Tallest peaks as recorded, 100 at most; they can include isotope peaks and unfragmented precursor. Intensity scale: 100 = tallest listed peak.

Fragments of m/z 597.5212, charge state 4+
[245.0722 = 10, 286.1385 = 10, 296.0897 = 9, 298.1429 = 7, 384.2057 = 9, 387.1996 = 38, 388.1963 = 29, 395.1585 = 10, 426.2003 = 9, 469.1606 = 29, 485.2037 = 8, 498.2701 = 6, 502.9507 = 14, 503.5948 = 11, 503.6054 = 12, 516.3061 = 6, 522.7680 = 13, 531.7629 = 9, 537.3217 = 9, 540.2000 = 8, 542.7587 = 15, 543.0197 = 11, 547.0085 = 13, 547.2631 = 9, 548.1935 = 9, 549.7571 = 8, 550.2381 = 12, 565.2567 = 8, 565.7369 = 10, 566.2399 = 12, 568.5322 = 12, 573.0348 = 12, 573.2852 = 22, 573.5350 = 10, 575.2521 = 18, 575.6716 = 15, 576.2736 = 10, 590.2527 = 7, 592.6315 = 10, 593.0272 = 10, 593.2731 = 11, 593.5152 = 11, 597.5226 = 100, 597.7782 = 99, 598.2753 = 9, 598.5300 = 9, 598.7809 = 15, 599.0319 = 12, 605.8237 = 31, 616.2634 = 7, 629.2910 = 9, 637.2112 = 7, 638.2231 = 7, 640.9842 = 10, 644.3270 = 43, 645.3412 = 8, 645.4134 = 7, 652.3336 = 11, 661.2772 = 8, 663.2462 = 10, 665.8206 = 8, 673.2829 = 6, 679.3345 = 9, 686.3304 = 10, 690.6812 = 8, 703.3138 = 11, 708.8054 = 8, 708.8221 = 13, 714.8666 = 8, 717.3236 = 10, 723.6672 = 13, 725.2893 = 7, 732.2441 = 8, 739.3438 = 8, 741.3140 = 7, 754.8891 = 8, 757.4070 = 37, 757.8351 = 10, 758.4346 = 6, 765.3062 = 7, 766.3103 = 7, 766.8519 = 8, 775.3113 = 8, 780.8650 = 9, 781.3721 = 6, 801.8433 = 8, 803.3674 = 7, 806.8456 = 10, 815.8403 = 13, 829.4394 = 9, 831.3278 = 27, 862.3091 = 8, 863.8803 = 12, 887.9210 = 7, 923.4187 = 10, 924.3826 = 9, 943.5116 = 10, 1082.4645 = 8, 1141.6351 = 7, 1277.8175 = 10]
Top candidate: SDEHANKPAES(ph)PTSVLEKPDR
Chance of being right: 85%
Alternative assignments: SDEHANKPAESPT(ph)SVLEKPDR [10%]
Mods: phosphorylation on S11; Molecular formula: C96H156N29O40P; Calculated mass: 2386.0802 Da; Precursor error: -10.3 ppm; Intensity explained: 46%; Backbone bonds with an ion: 10 of 20; Protein match: Zinc finger protein 407 (ZNF407, Q9C0G0); Position in protein: 942-962; Taxon: Homo sapiens; Stretches of unproven order: S1-D2, E3-H4, N6-K7, P8-S11, P12-T13, E17-K18, P19-R21
Peak identities (best match): prec⁴⁺ 597.5226, prec⁴⁺ M+1 597.7782, y5 644.3270, y3 387.1996, y6 757.4070, y11-H3PO4²⁺ 605.8237, b4 469.1606, prec-H3PO4⁴⁺ M+1 573.2852, b15²⁺ 815.8403, y19⁴⁺ 547.0085, b16-NH3²⁺ 863.8803, prec-H3PO4⁴⁺ 573.0348, prec-NH3⁴⁺ 593.2731, b14-H3PO4²⁺ 717.3236, y8 943.5116, int(PTS) 286.1385, prec-H2O⁴⁺ 593.0272, b12-H2O²⁺ 663.2462, prec-H3PO4⁴⁺ M+2 573.5350, b15-H2O²⁺ 806.8456, y19⁴⁺ M+1 547.2631, b15-H3PO4²⁺ 766.8519, b5 540.2000, b14²⁺ 766.3103, b6-NH3 637.2112, y10 1141.6351, b7-NH3 765.3062, y14²⁺ 803.3674, b17-H3PO4²⁺ 887.9210, y4-NH3 498.2701

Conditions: Material from Homo sapiens was analysed. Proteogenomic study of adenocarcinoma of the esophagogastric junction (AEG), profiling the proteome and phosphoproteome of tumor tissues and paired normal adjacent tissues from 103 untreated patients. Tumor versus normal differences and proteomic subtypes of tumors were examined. Proteolysis: trypsin. The measurements were made on autoflex.